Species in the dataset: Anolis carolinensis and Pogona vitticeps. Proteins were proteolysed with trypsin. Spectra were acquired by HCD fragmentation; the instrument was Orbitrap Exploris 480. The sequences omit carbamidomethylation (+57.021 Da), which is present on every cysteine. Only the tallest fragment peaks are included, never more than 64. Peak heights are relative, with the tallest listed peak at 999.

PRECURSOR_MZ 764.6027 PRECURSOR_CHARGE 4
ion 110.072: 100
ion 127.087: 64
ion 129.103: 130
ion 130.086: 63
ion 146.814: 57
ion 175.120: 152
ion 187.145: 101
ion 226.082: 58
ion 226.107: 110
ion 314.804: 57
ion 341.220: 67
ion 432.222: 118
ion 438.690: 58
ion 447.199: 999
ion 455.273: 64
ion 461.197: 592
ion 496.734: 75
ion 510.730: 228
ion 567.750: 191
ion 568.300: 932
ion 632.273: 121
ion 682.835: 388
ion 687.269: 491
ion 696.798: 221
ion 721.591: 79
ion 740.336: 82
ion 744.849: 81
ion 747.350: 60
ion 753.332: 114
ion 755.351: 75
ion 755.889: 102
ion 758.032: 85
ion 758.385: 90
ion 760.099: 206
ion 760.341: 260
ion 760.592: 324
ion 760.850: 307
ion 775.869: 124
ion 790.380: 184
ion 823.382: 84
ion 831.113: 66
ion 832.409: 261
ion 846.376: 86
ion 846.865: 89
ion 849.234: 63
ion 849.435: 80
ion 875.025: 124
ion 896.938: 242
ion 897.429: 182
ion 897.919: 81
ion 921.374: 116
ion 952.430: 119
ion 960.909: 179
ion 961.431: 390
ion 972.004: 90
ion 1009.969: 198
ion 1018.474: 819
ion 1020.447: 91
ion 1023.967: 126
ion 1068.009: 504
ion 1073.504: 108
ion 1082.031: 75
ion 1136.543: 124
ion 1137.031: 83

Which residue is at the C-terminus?
Arginine (R)

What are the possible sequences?
GDRDENPHVNEELADNDARALYEAGER
Confidence: near certain
Not ruled out: none

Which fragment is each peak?
immonium H at 110.072; y1 at 175.120; y4 at 432.222; b8^2+ at 461.197; b9^2+ at 510.730; b10^2+ at 567.750; y10^2+ at 568.300; b11^2+ at 632.273; y12^2+ at 682.835; b6 at 687.269; b12^2+ at 696.798; y25^4+ at 721.591; y13^2+ at 740.336; b13^2+ at 753.332; y20^3+ at 758.032; precursor-H2O^4+ at 760.099; precursor-NH3^4+ at 760.341; precursor-NH3^4+ isotope at 760.592; y14^2+ at 775.869; y21^3+ at 790.380; y15^2+ at 832.409; b15^2+ at 846.376; y16^2+ at 896.938; b8 at 921.374; y17-H2O^2+ at 952.430; b17^2+ at 960.909; y18-NH3^2+ at 1009.969; y18^2+ at 1018.474; b9 at 1020.447; y19^2+ at 1068.009; y20^2+ at 1136.543